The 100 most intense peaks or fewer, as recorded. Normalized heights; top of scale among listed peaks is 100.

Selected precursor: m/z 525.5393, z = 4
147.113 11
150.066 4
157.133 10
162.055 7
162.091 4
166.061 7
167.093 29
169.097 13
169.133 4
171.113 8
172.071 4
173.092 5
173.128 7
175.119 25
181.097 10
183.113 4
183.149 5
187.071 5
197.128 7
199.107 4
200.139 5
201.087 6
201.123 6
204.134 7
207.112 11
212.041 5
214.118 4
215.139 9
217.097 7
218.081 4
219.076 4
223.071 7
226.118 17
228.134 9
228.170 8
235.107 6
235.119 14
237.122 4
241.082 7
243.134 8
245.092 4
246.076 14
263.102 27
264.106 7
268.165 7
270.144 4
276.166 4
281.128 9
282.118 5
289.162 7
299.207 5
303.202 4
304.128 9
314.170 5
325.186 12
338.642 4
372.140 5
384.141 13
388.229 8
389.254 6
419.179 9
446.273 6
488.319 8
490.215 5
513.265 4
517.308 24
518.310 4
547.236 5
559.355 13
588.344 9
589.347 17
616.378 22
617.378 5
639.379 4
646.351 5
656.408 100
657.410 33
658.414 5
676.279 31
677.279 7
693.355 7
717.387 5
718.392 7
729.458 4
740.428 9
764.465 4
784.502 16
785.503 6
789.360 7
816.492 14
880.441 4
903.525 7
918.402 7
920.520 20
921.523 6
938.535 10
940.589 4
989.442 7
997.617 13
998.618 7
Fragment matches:
m/z 175.119: y1
m/z 276.166: y2
m/z 389.254: y3
m/z 488.319: y4
m/z 559.355: y5
m/z 656.408: y6
m/z 784.502: y7
m/z 940.589: y9
m/z 997.617: y10
m/z 282.118: b2
m/z 419.179: b3
m/z 490.215: b4
m/z 547.236: b5
m/z 676.279: b6
m/z 338.642: b6²⁺
m/z 789.360: b7
m/z 918.402: b8
m/z 989.442: b9
m/z 639.379: y6-NH3
m/z 201.087: b3-H2O²⁺
m/z 167.093: a1
m/z 214.118: int GGV
m/z 228.134: int LGG
m/z 268.165: int PAV
m/z 314.170: int LEA
m/z 657.410: y6+i
m/z 658.414: y6+2i
m/z 677.279: b6+i
m/z 785.503: y7+i
m/z 998.618: y10+i
Assignment: (cam)-HSHAGELEALGGVKPAVLTR, 0.50; alternatively H(cam)SHAGELEALGGVKPAVLTR, 0.20
Neutral mass: 2098.128 Da

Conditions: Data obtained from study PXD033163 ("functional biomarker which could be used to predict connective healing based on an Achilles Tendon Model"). The specimen is from Homo sapiens. Tendon biopsies from patients with acute Achilles tendon rupture taken during surgical repair were profiled by label-free proteomics to find proteins prognostic of good versus poor 1-year patient-reported and functional outcome. The candidate eEF2 was then studied by gene silencing in fibroblasts. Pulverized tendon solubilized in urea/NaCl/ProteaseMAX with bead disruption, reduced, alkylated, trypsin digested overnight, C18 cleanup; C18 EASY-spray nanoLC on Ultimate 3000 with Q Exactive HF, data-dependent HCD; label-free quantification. Sample conditions: material: Achilles tendon biopsy; clinical group: acute Achilles tendon rupture; method: C18 nanoLC, Q Exactive HF, data-dependent HCD. Protein cleavage by trypsin. Fragmentation mode: HCD.